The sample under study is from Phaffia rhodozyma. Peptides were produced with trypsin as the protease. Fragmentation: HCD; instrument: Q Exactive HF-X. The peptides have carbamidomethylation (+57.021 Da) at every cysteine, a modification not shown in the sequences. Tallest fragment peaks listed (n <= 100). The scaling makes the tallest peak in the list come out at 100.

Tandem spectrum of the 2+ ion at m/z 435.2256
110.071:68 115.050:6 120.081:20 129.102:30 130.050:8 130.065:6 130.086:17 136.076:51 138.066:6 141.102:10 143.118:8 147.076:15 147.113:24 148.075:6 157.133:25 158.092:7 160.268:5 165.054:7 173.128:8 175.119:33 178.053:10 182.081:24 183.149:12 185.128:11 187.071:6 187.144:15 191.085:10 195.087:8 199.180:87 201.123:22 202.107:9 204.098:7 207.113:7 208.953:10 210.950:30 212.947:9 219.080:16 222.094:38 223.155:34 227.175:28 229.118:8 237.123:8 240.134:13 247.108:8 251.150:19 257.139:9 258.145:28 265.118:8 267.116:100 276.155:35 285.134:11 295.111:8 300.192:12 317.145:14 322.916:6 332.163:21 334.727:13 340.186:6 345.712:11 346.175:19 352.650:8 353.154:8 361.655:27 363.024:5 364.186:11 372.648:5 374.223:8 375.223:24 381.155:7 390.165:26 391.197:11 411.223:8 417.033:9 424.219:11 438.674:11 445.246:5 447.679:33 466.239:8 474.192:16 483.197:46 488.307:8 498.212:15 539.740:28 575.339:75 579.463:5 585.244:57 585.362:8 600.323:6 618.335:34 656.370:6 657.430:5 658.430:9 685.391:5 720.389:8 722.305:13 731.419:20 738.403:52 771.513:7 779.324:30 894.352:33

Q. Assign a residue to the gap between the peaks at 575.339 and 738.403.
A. The match is tyrosine (Y): gap 163.064, residue mass 163.063.

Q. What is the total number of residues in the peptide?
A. The peptide is 7 residues long.

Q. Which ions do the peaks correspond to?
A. 129.102 -> y1-H2O; 130.086 -> y1-NH3; 136.076 -> imm Y; 147.113 -> y1; 258.145 -> y2-H2O; 267.116 -> a2; 276.155 -> y2; 295.111 -> b2; 300.192 -> internal SLV; 346.175 -> internal YSL-H2O; 364.186 -> internal YSL; 375.223 -> y3; 488.307 -> y4; 575.339 -> y5; 720.389 -> y6-H2O; 738.403 -> y6

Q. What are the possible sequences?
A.
* MYSLVEK (0.99)

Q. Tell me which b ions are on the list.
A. b2.